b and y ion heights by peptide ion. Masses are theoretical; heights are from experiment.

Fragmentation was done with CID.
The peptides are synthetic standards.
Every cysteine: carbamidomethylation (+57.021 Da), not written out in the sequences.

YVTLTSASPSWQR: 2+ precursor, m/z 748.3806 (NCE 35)
263.139(50) <b2>
303.178(40) <y2>
364.187(70) <b3>
459.725(110) <y8^2+>
477.271(40) <b4>
489.257(50) <y3>
510.249(20) <y9^2+>
576.289(30) <y4>
578.318(130) <b5>
617.315(210) <y11^2+>
665.350(70) <b6>
673.342(960) <y5>
736.388(200) <b7>
760.374(1000) <y6>
823.420(250) <b8>
831.411(340) <y7>
918.443(470) <y8>
1007.504(20) <b10>
1019.490(410) <y9>
1132.575(90) <y10>
1193.584(30) <b11>
1233.622(170) <y11>
1321.642(30) <b12>

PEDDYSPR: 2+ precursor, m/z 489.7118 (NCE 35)
175.119(40) <y1>
227.103(280) <b2>
261.637(10) <y4^2+>
272.172(100) <y2>
342.130(160) <b3>
359.204(180) <y3>
376.664(50) <y6^2+>
441.185(100) <y7^2+>
457.157(430) <b4>
522.267(520) <y4>
620.220(170) <b5>
637.294(190) <y5>
707.252(30) <b6>
752.321(1000) <y6>
804.305(10) <b7>
881.364(320) <y7>

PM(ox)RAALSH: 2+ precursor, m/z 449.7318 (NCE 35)
156.077(1000) <y1>
243.109(380) <y2>
245.095(30) <b2>
272.139(10) <b5^2+>
328.681(40) <b6^2+>
356.193(140) <y3>
372.197(140) <b7^2+>
401.197(150) <b3>
427.230(580) <y4>
472.234(60) <b4>
498.267(70) <y5>
543.271(160) <b5>
654.368(90) <y6>
656.355(620) <b6>
743.387(850) <b7>
801.404(30) <y7>

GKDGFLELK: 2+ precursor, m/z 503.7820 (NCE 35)
147.113(20) <y1>
186.124(230) <b2>
260.197(410) <y2>
301.151(110) <b3>
358.172(20) <b4>
389.239(60) <y3>
475.271(70) <y8^2+>
618.325(60) <b6>
649.392(60) <y5>
706.413(400) <y6>
747.367(410) <b7>
821.440(1000) <y7>
860.451(120) <b8>

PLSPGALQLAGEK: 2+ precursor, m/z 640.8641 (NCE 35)
211.144(140) <b2>
276.155(10) <y2>
298.176(300) <b3>
333.177(50) <y3>
395.229(30) <b4>
404.214(50) <y4>
443.753(10) <y9^2+>
452.250(30) <b5>
492.280(260) <y10^2+>
517.298(60) <y5>
523.287(50) <b6>
535.796(620) <y11^2+>
592.338(50) <y12^2+>
645.357(40) <y6>
758.441(120) <y7>
764.430(40) <b8>
829.478(140) <y8>
877.514(40) <b9>
886.499(100) <y9>
948.551(40) <b10>
983.552(1000) <y10>
1005.573(20) <b11>
1070.584(640) <y11>
1134.615(30) <b12>
1183.668(40) <y12>

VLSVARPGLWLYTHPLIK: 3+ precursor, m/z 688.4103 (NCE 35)
213.160(30) <b2>
300.192(30) <b3>
354.724(10) <y6^2+>
436.255(40) <y7^2+>
470.334(70) <y4>
492.797(30) <y8^2+>
540.322(50) <b10^2+>
585.837(30) <y9^2+>
596.864(120) <b11^2+>
607.393(70) <y5>
626.398(30) <b6>
670.890(70) <y11^2+>
678.395(20) <b12^2+>
708.440(90) <y6>
719.416(50) <y12^2+>
728.919(30) <b13^2+>
780.473(20) <b8>
797.449(80) <b14^2+>
832.985(600) <y14^2+>
871.504(190) <y7>
882.520(100) <y15^2+>
893.557(50) <b9>
902.517(30) <b16^2+>
926.036(1000) <y16^2+>
959.059(130) <b17^2+>
982.578(80) <y17^2+>
984.588(50) <y8>
1079.636(40) <b10>
1192.720(20) <b11>